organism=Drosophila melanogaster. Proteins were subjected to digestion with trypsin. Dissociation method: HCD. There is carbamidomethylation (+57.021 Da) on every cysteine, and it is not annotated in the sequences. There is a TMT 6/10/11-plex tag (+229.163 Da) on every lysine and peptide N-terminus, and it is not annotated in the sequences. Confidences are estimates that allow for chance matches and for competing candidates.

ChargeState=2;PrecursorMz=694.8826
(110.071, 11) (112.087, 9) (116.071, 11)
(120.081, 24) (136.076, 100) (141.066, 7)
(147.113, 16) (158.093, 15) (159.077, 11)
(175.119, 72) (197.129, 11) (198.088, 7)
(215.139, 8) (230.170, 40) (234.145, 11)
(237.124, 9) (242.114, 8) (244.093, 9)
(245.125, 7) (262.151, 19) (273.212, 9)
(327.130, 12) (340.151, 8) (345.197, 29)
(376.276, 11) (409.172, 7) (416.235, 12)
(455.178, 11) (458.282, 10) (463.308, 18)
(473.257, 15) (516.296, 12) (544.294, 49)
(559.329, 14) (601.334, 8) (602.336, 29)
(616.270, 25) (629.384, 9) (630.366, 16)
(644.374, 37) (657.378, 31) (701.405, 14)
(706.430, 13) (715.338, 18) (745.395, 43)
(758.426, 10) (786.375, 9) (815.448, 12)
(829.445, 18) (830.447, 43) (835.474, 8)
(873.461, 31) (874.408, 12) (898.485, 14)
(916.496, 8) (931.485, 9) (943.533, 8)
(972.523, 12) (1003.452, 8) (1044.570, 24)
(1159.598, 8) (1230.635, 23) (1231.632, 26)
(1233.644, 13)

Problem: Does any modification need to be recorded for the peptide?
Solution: Negative.

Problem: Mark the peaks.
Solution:
112.09 imm R-NH3
158.09 y_1-NH3
175.12 y_1
230.17 whole tag
345.20 b_1
458.28 b_2
559.33 b_3
630.37 b_4
644.37 y_5
745.40 b_5
873.46 b_6
931.49 y_8
972.52 b_7
1044.57 y_9

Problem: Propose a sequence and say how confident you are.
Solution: DLTADQVLER
Match confidence: 99%